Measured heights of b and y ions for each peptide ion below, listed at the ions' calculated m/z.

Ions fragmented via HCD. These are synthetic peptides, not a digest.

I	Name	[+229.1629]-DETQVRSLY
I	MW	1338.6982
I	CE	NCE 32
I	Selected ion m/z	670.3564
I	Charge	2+
182.081=13 "y1"
295.165=9 "y2"
345.197=41 "b1"
382.197=2 "y3"
474.240=33 "b2"
479.761=82 "b6^2"
523.277=44 "b7^2"
538.298=11 "y4"
575.287=25 "b3"
579.819=57 "b8^2"
637.367=11 "y5"
703.346=100 "b4"
765.425=11 "y6"
802.414=42 "b5"
866.473=40 "y7"
995.516=66 "y8"
END

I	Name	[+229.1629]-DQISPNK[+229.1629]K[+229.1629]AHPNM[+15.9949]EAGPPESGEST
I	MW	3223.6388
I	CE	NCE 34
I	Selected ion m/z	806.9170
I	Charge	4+
120.066=16 "y1"
207.098=31 "y2"
345.197=8 "b1"
473.256=3 "b2"
480.194=2 "y5"
557.345=6 "b9^3"
586.340=5 "b3"
603.031=45 "b10^3"
621.366=2 "b7^2"
635.382=2 "b11^3"
673.397=19 "b12^3"
706.289=2 "y7"
722.408=6 "b13^3"
765.423=20 "b14^3"
789.102=23 "b15^3"
799.995=5 "b8^2"
803.342=4 "y8"
808.109=100 "b16^3"
835.514=12 "b9^2"
840.460=16 "b17^3"
904.043=34 "b10^2"
915.825=20 "b19^3"
944.835=5 "b20^3"
963.843=5 "b21^3"
1006.857=7 "b22^3"
1009.591=4 "b12^2"
1183.149=5 "b15^2"
1211.659=6 "b16^2"
END

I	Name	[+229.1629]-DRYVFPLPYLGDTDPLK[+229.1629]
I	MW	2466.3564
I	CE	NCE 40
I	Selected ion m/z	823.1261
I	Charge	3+
251.153=7 "b2^2"
293.710=4 "y3^2"
332.684=4 "b3^2"
345.197=3 "b1"
376.276=42 "y1"
382.219=6 "b4^2"
455.753=23 "b5^2"
489.360=13 "y2"
501.298=4 "b2"
504.279=43 "b6^2"
560.821=27 "b7^2"
586.413=100 "y3"
609.348=16 "b8^2"
664.362=3 "b3"
690.879=10 "b9^2"
701.440=6 "y4"
747.421=5 "b10^2"
763.430=6 "b4"
802.487=7 "y5"
833.446=3 "b12^2"
910.498=18 "b5"
917.514=3 "y6"
941.483=2 "b14^2"
974.536=13 "y7"
1007.551=5 "b6"
1087.620=5 "y8"
1120.635=20 "b7"
1250.683=2 "y9"
1347.736=3 "y10"
1380.751=2 "b9"
END

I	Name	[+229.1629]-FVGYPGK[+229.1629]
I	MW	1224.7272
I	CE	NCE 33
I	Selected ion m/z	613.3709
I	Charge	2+
376.276=9 "y1"
377.239=51 "b1"
433.297=4 "y2"
476.307=33 "b2"
530.350=100 "y3"
533.328=26 "b3"
693.413=11 "y4"
696.392=45 "b4"
750.435=33 "y5"
849.503=24 "y6"
END

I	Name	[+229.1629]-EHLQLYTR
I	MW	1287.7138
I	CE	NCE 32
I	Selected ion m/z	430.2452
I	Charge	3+
175.119=12 "y1"
220.119=1 "y3^2"
248.639=24 "b2^2"
276.167=9 "y2"
305.182=6 "b3^2"
359.213=37 "b1"
369.211=26 "b4^2"
397.232=7 "y6^2"
425.753=7 "b5^2"
439.230=32 "y3"
465.761=2 "y7^2"
496.272=100 "b2"
552.314=48 "y4"
609.356=19 "b3"
680.373=32 "y5"
737.414=3 "b4"
793.457=5 "y6"
END

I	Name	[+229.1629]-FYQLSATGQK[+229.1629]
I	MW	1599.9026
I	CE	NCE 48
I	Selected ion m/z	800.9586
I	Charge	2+
376.276=32 "y1"
377.239=100 "b1"
504.334=6 "y2"
540.302=44 "b2"
561.356=14 "y3"
662.403=8 "y4"
668.361=38 "b3"
733.441=4 "y5"
781.445=8 "b4"
820.473=4 "y6"
868.477=6 "b5"
END

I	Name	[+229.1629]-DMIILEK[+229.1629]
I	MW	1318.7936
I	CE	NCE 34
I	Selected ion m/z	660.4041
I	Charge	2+
345.197=50 "b1"
376.276=100 "y1"
476.238=65 "b2"
505.318=31 "y2"
589.322=73 "b3"
618.402=51 "y3"
702.406=67 "b4"
731.486=67 "y4"
815.490=36 "b5"
844.570=25 "y5"
944.532=40 "b6"
975.611=30 "y6"
END